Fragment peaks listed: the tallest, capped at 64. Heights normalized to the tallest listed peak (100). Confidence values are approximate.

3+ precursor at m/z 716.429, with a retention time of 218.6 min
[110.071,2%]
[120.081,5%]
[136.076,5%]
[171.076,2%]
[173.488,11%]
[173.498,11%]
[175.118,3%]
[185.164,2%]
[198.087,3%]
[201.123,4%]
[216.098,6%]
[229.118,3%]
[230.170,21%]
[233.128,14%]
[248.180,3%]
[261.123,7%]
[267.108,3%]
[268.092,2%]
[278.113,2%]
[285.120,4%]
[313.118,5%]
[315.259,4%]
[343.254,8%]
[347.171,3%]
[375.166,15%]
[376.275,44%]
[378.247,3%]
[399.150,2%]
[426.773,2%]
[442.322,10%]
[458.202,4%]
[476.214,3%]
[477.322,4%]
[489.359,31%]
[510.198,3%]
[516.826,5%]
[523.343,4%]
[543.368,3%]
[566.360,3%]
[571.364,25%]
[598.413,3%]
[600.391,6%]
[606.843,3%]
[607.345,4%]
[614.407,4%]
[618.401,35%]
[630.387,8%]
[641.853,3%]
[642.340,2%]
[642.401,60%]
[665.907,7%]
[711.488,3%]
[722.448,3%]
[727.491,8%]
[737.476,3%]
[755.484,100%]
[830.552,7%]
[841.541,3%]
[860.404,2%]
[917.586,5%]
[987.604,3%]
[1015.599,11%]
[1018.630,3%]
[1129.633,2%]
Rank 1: [+229.1629]-LVEALPYNTSLVELK[+229.1629], very strong, 99%
Calculated monoisotopic mass: 2146.2655 Da
Explained intensity: 78%
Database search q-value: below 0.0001
Precursor neutral mass: 2146.265 Da
Peak assignments:
376.275,y1 +K[+229.1629]
489.359,y2 +L
618.401,y3 +E
830.552,y5 +LV
917.586,y6 +S
1018.630,y7 +T
343.254,b1 +[+229.1629]-L
442.322,b2 +V
571.364,b3 +E
642.401,b4 +A
755.484,b5 +L
1015.599,b7 +PY
1129.633,b8 +N
600.391,y3-H2O
737.476,b5-H2O
315.259,a1
543.368,a3
614.407,a4
727.491,a5
987.604,a7
198.087,internal NT-H2O
201.123,internal SL
216.098,internal NT
229.118,internal VE
233.128,internal PY-CO
261.123,internal PY
278.113,internal YN
375.166,internal PYN
476.214,internal PYNT
136.076,Y immonium
230.170,cleaved tag

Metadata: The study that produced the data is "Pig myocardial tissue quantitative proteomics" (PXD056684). Sample origin: Sus scrofa domesticus. Protein cleavage by trypsin. The mass spectrometer used was Orbitrap Fusion, with HCD as the fragmentation method.